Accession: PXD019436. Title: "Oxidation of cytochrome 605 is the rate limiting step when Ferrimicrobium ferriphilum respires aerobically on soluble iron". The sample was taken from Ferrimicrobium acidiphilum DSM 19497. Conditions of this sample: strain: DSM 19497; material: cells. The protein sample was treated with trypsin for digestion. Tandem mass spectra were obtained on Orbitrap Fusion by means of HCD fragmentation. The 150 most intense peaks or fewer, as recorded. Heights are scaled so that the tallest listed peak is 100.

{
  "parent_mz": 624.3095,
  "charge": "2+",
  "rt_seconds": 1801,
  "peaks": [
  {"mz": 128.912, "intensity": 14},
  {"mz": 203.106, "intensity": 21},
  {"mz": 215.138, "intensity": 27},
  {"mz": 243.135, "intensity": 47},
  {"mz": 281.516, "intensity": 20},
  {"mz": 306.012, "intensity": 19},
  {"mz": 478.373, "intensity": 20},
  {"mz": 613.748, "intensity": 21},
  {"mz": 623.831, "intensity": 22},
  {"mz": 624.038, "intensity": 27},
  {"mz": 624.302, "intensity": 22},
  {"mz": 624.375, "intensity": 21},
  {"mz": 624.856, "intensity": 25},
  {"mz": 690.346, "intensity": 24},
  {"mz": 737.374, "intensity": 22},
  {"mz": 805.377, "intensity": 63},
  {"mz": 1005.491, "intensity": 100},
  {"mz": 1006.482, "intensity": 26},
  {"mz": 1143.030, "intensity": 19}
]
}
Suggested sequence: IESIDISDAER, probability 90%
Mods: none | Formula: C51H86N14O22 | Precursor error: +0.3 ppm | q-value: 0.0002 | Organism: Ferrimicrobium acidiphilum | Measured neutral mass: 1246.604 Da
Assignments:
1005.491 → y9
805.377 → y7
243.135 → b2
215.138 → a2
690.346 → y6